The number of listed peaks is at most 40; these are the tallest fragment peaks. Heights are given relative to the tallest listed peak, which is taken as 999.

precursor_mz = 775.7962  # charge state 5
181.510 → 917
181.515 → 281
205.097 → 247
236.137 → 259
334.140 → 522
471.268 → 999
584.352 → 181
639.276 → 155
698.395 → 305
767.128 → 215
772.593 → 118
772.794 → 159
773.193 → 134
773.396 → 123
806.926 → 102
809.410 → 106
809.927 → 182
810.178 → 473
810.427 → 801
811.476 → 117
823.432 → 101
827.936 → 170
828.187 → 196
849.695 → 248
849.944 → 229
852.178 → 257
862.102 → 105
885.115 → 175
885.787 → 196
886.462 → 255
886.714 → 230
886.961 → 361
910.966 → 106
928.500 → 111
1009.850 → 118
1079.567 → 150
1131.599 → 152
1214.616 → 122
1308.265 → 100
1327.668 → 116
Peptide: FGEFSAPLDEALTHVVLDLSGRPHLSC(+57.02)DLNIPAQR, low
Neutral mass: 3873.945 Da
Annotation: 471.268 = y4, 334.140 = b3, 698.395 = y6, 236.137 = y4++, 205.097 = b2, 584.352 = y5, 639.276 = b6, 1079.567 = y29+++, 811.476 = y7, 910.966 = y16++

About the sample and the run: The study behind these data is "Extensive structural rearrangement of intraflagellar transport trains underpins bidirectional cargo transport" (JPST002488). The sample material stems from Chlamydomonas reinhardtii. Digestion protease: trypsin. The data come from Orbitrap Eclipse.